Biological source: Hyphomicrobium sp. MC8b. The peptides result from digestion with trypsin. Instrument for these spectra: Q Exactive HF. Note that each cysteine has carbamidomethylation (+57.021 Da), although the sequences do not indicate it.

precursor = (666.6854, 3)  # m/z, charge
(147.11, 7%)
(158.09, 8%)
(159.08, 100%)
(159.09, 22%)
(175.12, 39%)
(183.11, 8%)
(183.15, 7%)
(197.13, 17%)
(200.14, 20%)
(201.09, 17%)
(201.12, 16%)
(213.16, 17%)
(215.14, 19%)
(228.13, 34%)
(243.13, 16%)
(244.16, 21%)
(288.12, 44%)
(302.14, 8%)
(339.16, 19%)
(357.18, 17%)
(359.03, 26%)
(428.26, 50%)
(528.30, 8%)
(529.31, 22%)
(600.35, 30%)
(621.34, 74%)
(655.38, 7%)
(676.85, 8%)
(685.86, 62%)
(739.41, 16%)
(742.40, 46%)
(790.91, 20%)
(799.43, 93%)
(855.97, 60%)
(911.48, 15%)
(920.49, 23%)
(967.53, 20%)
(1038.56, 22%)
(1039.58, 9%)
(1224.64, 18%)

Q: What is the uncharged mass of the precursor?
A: Neutral mass: 1997.034 Da; formula: (m/z − 1.00728) × 3.

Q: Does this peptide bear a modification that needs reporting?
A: No, there is none to report.

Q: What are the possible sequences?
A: {"SAELNLEWAEVRAPISGR": "99%"}

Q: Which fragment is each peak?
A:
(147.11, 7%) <?>
(158.09, 8%) <y1-NH3+>
(159.08, 100%) <b2+>
(159.09, 22%) <immonium W>
(175.12, 39%) <y1+>
(183.11, 8%) <int(IS-H2O)>
(183.15, 7%) <?>
(197.13, 17%) <?>
(200.14, 20%) <int(LN-CO)>
(201.09, 17%) <int(AE)>
(201.12, 16%) <int(IS)>
(213.16, 17%) <?>
(215.14, 19%) <int(EL-CO)>
(228.13, 34%) <int(LN)>
(243.13, 16%) <int(EL)>
(244.16, 21%) <?>
(288.12, 44%) <b3+>
(302.14, 8%) <y3-NH3+>
(339.16, 19%) <int(ELN-H2O)>
(357.18, 17%) <int(ELN)>
(359.03, 26%) <?>
(428.26, 50%) <y8++>
(528.30, 8%) <y10++>
(529.31, 22%) <y5+>
(600.35, 30%) <y6+>
(621.34, 74%) <y11++>
(655.38, 7%) <?>
(676.85, 8%) <y12-H2O++>
(685.86, 62%) <y12++>
(739.41, 16%) <?>
(742.40, 46%) <y13++>
(790.91, 20%) <y14-NH3++>
(799.43, 93%) <y14++>
(855.97, 60%) <y15++>
(911.48, 15%) <y16-H2O++>
(920.49, 23%) <y16++>
(967.53, 20%) <y9-NH3+>
(1038.56, 22%) <?>
(1039.58, 9%) <?>
(1224.64, 18%) <y11-NH3+>

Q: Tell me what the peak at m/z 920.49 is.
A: m/z: 920.49 | Ion: y16++ | Description: the last 16 residues (ELNLEWAEVRAPISGR), charge 2+

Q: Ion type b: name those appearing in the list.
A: b2 and b3.